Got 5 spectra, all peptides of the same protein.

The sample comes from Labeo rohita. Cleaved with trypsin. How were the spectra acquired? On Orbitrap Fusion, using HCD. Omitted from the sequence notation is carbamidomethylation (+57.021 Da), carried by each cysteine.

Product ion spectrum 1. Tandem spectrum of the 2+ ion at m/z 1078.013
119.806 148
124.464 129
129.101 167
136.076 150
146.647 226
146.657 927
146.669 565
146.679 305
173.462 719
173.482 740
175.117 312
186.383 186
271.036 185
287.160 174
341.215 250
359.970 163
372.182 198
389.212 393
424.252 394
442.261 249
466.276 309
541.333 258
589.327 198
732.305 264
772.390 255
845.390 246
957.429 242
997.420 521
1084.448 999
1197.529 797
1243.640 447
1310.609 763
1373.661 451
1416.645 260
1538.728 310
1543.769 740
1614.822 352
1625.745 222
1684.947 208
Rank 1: AGLGGSSSDILLSGDDEDYKR
Estimated confidence: almost certain
Peak identities: y1 +R at 175.12 | y3 +YK at 466.28 | y8 at 997.42 | y9 +S at 1084.45 | y10 +L at 1197.53 | y11 +L at 1310.61 | y13 +DI at 1538.73 | y14 +S at 1625.75 | y18++ at 957.43 | b9 at 732.31 | b10 +I at 845.39 | immonium Y at 136.08

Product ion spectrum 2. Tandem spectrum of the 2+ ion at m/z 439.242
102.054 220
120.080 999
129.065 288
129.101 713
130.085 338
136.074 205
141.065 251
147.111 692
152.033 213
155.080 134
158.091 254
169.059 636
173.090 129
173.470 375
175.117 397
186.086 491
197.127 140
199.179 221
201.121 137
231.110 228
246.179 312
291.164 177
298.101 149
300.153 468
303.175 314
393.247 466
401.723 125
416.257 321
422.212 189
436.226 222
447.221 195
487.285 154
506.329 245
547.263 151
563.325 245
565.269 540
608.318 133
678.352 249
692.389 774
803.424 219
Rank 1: GQGEIFVK
Estimated confidence: almost certain
Peak identities: y1 +K at 147.11 | y2 +V at 246.18 | y3 +F at 393.25 | y4 +I at 506.33 | y6 +GE at 692.39 | b2 +GQ at 186.09 | y1-H2O at 129.10 | y1-NH3 at 130.09 | y7-NH3 at 803.42 | y7-H2O++ at 401.72 | b2-NH3 at 169.06 | a2 at 158.09 | internal GEI at 300.15 | internal GEIF at 447.22 | immonium E at 102.05 | immonium F at 120.08

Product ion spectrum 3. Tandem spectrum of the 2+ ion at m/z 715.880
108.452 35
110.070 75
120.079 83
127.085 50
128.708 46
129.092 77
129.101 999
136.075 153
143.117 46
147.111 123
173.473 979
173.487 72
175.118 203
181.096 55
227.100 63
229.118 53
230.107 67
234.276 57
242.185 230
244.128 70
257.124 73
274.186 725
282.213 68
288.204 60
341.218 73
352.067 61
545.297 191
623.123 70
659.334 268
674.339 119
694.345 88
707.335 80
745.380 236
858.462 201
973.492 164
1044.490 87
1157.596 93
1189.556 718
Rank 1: LKSEDLAEGVDVR
Estimated confidence: almost certain
Peak identities: y1 +R at 175.12 | y2 +V at 274.19 | y5 +GVD at 545.30 | y6 +E at 674.34 | y7 +A at 745.38 | y8 +L at 858.46 | y9 +D at 973.49 | y11 +SE at 1189.56 | y12++ +K at 659.33 | b2 +LK at 242.19 | internal DL at 229.12

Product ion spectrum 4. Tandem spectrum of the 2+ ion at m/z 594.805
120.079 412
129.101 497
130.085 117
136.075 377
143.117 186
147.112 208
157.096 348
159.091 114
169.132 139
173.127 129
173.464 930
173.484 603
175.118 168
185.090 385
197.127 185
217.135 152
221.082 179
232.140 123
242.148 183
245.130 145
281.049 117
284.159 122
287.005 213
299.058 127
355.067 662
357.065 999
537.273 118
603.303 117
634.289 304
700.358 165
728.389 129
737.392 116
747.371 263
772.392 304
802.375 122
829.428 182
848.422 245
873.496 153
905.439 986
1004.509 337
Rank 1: SPVGTLSWEGR
Estimated confidence: almost certain
Peak identities: y1 +R at 175.12 | y2 +G at 232.14 | y5 +SWE at 634.29 | y6 +L at 747.37 | y7 +T at 848.42 | y8 +G at 905.44 | y9 +V at 1004.51 | b2 +SP at 185.09 | b3 +V at 284.16 | a2 at 157.10 | immonium W at 159.09

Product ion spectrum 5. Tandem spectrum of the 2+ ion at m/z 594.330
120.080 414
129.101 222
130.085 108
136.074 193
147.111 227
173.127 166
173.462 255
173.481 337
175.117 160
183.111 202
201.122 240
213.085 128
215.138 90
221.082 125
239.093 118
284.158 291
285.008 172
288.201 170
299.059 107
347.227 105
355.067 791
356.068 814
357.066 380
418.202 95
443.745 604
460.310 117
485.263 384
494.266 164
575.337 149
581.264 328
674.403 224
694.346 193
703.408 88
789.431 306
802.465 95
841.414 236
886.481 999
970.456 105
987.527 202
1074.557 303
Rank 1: ISTPDVDLSLK
Estimated confidence: almost certain
Peak identities: y1 +K at 147.11 | y3 +SL at 347.23 | y4 +L at 460.31 | y5 +D at 575.34 | y6 +V at 674.40 | y7 +D at 789.43 | y8 +P at 886.48 | y8++ at 443.75 | y9 +T at 987.53 | y9++ at 494.27 | y10 +S at 1074.56 | b2 +IS at 201.12 | b8 at 841.41 | y1-H2O at 129.10 | y1-NH3 at 130.09 | y9-H2O++ at 485.26 | b2-H2O at 183.11 | b3-H2O at 284.16 | a2 at 173.13 | internal PD at 213.09

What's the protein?
Neuroblast differentiation-associated AHNAK isoform X1 (ROHU_014471, A0A498NSX2).